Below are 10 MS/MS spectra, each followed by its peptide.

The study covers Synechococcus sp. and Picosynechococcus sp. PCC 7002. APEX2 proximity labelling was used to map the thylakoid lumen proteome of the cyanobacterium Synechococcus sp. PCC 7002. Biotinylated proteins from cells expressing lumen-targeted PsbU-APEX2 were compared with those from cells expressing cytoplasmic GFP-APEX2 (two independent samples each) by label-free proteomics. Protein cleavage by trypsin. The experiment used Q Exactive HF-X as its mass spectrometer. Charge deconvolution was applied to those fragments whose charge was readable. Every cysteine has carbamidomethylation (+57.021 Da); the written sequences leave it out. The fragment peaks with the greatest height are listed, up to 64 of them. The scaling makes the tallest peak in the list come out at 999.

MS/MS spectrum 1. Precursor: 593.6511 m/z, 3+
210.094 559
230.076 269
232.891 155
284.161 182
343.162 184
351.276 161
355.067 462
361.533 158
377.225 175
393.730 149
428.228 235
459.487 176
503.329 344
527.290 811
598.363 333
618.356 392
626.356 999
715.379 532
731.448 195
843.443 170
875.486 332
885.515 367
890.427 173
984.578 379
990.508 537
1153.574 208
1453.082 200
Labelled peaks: 428.228 b4, 503.329 y4, 527.290 b5, 598.363 a6, 618.356 y5, 626.356 b6, 731.448 y6, 875.486 y8, 990.508 y9, 1153.574 y10
Match: RGDVVVYDGSLDSLKR - 0.99
Molecular formula: C76H127N23O26; Theoretical neutral mass: 1777.9323 Da; Explained intensity: 50%; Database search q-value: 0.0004; Protein: Translation initiation factor IF-2 (infB, B1XI09); Neutral mass: 1777.931 Da

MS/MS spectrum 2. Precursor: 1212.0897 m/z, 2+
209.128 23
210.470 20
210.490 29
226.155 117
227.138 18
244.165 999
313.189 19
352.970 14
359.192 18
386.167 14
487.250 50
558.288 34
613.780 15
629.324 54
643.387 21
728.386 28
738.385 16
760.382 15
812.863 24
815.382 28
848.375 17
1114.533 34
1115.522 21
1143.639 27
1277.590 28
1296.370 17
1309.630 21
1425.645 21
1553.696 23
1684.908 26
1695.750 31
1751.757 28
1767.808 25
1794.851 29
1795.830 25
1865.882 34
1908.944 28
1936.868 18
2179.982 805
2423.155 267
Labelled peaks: 226.155 y2-H2O, 227.138 y2-NH3, 244.165 y2, 359.192 y3, 487.250 y5, 558.288 y6, 629.324 y7, 728.386 y8, 812.863 b14++, 815.382 b7, 1114.533 b10, 1277.590 b11, 1309.630 y13, 1553.696 b13, 1695.750 b15, 1794.851 b16, 1865.882 b17, 2179.982 b21, 2423.155 prec
Match: VLTDDRDVAEYFEAAVAAGADPK - 0.99
Molecular formula: C106H163N27O38; Theoretical neutral mass: 2422.1652 Da; Explained intensity: 86%; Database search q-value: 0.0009; Protein: Aspartyl/glutamyl-tRNA(Asn/Gln) amidotransferase subunit B (gatB, B1XKN8); Neutral mass: 2422.165 Da

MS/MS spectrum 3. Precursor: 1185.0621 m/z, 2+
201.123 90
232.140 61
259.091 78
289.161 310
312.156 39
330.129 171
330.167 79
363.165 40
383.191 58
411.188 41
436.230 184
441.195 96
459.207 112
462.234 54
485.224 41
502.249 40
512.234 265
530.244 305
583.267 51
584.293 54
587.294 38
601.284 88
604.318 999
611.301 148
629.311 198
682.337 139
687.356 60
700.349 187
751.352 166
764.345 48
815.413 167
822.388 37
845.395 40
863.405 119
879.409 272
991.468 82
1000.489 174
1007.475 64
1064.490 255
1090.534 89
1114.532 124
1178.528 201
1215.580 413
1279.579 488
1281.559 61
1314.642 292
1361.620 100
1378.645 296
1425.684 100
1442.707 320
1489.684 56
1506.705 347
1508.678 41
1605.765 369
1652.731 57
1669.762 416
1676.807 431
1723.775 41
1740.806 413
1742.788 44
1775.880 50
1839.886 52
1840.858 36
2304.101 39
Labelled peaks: 201.123 b2, 232.140 y2, 259.091 int. EE, 289.161 y3, 312.156 b3-H2O, 330.129 int. EEA, 330.167 b3, 363.165 int. AYQ, 436.230 y4, 441.195 b4-H2O, 459.207 b4, 462.234 int. VAYQ, 502.249 a5, 512.234 b5-H2O, 530.244 b5, 587.294 y6-NH3, 604.318 y6, 611.301 b6-H2O, 629.311 b6, 682.337 b7-H2O, 687.356 y7-CH4SO, 700.349 b7, 751.352 y7, 815.413 y9-CH4SO, 822.388 y8, 845.395 b8-H2O, 863.405 b8, 879.409 y9, 991.468 b9, 1000.489 y11-CH4SO, 1007.475 y10, 1064.490 y11, 1090.534 b10, 1114.532 y12-CH4SO, 1178.528 y12, 1215.580 y13-CH4SO, 1279.579 y13, 1314.642 y14-CH4SO, 1361.620 y14-NH3, 1378.645 y14, 1442.707 y15-CH4SO, 1489.684 y15-NH3, 1506.705 y15, 1605.765 y16-CH4SO, 1652.731 y16-NH3, 1669.762 y16, 1676.807 y17-CH4SO, 1723.775 y17-NH3, 1740.806 y17, 1775.880 y18-CH4SO, 1839.886 y18
Match: SLEEAVAYQVTNGQGAM(ox)PAFGGR - 0.99
Molecular formula: C101H157N29O35S; Theoretical neutral mass: 2368.1118 Da; Explained intensity: 93%; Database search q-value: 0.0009; Protein: Cytochrome c6 (petJ, O30881); Neutral mass: 2368.110 Da

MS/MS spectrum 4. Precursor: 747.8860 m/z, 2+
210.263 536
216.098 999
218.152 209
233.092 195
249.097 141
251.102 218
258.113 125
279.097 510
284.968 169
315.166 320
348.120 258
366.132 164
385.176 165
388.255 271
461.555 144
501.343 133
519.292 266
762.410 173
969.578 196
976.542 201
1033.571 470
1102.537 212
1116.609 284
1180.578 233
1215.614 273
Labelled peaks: 216.098 b2, 218.152 y2, 315.166 b3, 388.255 y4, 501.343 y5, 762.410 y7, 969.578 y10-CH4SO, 976.542 y9, 1033.571 y10, 1116.609 y11-CH4SO
Match: TNVM(ox)GTLNM(ox)LGLAK - 0.99
Molecular formula: C62H111N17O21S2; Theoretical neutral mass: 1493.7582 Da; Explained intensity: 47%; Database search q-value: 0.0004; Protein: UDP-glucuronate decarboxylase (L3556_14015, A0ABT6F2F4); Neutral mass: 1493.757 Da

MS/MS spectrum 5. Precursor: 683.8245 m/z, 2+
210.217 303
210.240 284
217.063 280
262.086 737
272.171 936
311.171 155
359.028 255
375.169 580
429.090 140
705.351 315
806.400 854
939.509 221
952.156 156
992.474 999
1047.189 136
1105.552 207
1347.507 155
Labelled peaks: 262.086 b2, 311.171 b3-CH4SO, 375.169 b3, 705.351 y6, 806.400 y7, 992.474 y8, 1105.552 y9
Match: M(ox)NLWTTAETQR - 0.90
Molecular formula: C57H91N17O20S; Theoretical neutral mass: 1365.6347 Da; Explained intensity: 57%; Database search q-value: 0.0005; Protein: 3-dehydroquinate synthase (aroB, B1XKA0); Neutral mass: 1365.634 Da

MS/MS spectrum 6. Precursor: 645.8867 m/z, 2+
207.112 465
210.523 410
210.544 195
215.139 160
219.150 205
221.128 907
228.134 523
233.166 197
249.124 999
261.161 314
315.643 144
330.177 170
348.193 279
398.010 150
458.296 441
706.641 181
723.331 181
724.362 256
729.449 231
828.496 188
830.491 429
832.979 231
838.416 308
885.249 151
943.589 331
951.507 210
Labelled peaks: 215.139 int. IT, 221.128 a2, 249.124 b2, 330.177 b3-H2O, 348.193 b3, 458.296 y4, 729.449 y7, 830.491 y8, 943.589 y9
Match: TFVITGTLPTLK - 0.90
Molecular formula: C61H103N13O17; Theoretical neutral mass: 1289.7595 Da; Explained intensity: 48%; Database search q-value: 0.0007; Protein: DNA ligase (ligA, B1XLV0); Neutral mass: 1289.759 Da

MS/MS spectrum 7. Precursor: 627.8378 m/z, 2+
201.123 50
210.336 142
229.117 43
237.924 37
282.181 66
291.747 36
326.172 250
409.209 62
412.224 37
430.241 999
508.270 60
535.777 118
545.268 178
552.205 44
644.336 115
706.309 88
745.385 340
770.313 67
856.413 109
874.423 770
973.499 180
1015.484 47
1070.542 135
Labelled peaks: 201.123 int. TV, 229.117 int. VE, 282.181 b3, 326.172 int. PVE, 430.241 y4, 535.777 y10++, 545.268 y5, 644.336 y6, 745.385 y7, 856.413 y8-H2O, 874.423 y8, 973.499 y9, 1070.542 y10
Match: ALPVETVDPASR - 0.99
Molecular formula: C54H91N15O19; Theoretical neutral mass: 1253.6616 Da; Explained intensity: 84%; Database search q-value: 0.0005; Protein: D-alanine--D-alanine ligase (ddl, B1XNQ0); Neutral mass: 1253.661 Da

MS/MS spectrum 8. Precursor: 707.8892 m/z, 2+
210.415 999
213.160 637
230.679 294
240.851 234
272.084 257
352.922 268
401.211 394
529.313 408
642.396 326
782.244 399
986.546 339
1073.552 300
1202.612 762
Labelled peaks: 213.160 b2, 401.211 y3, 529.313 y4, 642.396 y5, 986.546 y8, 1202.612 y10
Match: VIESCALIKPER - 0.90
Molecular formula: C61H107N17O19S; Theoretical neutral mass: 1413.7650 Da; Explained intensity: 51%; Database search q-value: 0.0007; Protein: Bifunctional protein GlmU (glmU, B1XLT6); Neutral mass: 1413.764 Da

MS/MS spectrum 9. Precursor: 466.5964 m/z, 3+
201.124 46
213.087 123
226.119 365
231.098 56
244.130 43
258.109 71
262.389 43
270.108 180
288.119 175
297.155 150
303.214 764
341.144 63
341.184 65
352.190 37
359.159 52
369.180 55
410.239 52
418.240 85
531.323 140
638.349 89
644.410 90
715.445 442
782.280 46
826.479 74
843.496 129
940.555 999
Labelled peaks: 201.124 int. TV, 213.087 int. ET-H2O, 226.119 int. PQ, 231.098 int. ET, 244.130 int. DK, 258.109 b3, 270.108 int. GET-H2O, 288.119 int. GET, 297.155 int. PQA, 303.214 y2, 341.144 b4-H2O, 359.159 b4, 410.239 int. PQAI, 418.240 y3, 531.323 y4, 638.349 int. PQAILD, 644.410 y5, 715.445 y6, 826.479 y7-NH3, 843.496 y7, 940.555 y8
Match: AGETVPQAILDKR - 0.99
Molecular formula: C60H104N18O20; Theoretical neutral mass: 1396.7674 Da; Explained intensity: 94%; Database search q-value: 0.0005; Protein: Elongation factor P (efp, B1XKV1); Neutral mass: 1396.767 Da

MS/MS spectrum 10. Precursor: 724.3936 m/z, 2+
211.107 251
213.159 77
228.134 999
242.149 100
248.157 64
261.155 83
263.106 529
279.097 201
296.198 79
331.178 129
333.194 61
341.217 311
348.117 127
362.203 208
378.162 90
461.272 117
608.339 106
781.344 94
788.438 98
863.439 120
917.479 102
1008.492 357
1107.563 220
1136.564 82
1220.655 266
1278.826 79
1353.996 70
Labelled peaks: 211.107 b2-NH3, 213.159 int. LV, 228.134 b2, 242.149 int. QL, 261.155 y2, 341.217 b3, 362.203 y3, 461.272 y4, 608.339 y5, 1008.492 y9, 1107.563 y10, 1220.655 y11
Match: VQLVGDDLFVTNK - 0.99
Molecular formula: C65H106N16O21; Theoretical neutral mass: 1446.7718 Da; Explained intensity: 62%; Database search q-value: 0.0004; Protein: Enolase (eno, B1XLD0); Neutral mass: 1446.773 Da